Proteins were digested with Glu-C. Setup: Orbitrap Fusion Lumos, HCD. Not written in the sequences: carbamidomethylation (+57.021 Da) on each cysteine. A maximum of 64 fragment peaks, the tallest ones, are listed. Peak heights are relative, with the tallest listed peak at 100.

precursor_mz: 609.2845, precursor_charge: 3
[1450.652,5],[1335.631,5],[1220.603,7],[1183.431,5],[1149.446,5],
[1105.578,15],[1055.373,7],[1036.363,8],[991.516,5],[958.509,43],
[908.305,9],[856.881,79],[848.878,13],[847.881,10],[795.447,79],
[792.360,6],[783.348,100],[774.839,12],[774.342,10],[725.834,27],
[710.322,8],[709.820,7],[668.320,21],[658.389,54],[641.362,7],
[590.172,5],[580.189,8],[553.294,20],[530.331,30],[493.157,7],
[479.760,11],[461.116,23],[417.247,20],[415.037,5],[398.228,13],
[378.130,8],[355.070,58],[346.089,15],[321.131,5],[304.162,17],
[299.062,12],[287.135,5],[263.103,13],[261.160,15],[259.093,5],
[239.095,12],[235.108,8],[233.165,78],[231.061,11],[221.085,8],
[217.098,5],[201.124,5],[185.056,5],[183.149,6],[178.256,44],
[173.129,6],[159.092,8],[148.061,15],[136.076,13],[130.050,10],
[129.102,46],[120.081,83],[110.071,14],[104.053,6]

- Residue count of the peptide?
  Peptide length = 14 residues.

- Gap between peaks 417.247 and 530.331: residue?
  The spacing comes out at 113.084. That corresponds to leucine or isoleucine (L/I), residue mass 113.084.

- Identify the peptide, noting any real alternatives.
  IFDDDDFYHQLLRE
Conf.: 0.99
Other contenders: n/a

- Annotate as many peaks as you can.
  {"783.35": "y12²⁺", "120.08": "Imm-F", "795.45": "y6", "856.88": "y13²⁺", "233.17": "a2", "658.39": "y5", "958.51": "y7", "530.33": "y4", "725.83": "y11²⁺", "461.12": "internal-DDDD", "668.32": "y10²⁺", "417.25": "y3", "553.29": "y8²⁺", "304.16": "y2", "261.16": "b2", "148.06": "y1", "1105.58": "y8", "346.09": "internal-DDD", "110.07": "Imm-H", "398.23": "y6²⁺", "136.08": "Imm-Y", "263.10": "internal-FD", "774.84": "y12-NH3²⁺", "479.76": "y7²⁺", "231.06": "internal-DD", "130.05": "y1-H2O", "847.88": "y13-H2O²⁺", "774.34": "y12-H2O²⁺", "235.11": "internal-FD-CO", "378.13": "internal-FDD", "493.16": "internal-FDDD", "1220.60": "y9", "641.36": "y5-NH3", "1450.65": "y11", "1335.63": "y10", "287.14": "y2-NH3"}

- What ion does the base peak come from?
  The ion observed at m/z 783.348 is y12²⁺. It represents the last 12 residues (DDDDFYHQLLRE), charge 2+.

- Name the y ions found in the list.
  y1, y2, y3, y4, y5, y6, y7, y8, y9, y10, y11, y12 and y13.

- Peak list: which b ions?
  b2.

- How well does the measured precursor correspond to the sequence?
  With a calculated m/z of 609.2846, the error comes to -0.1 ppm.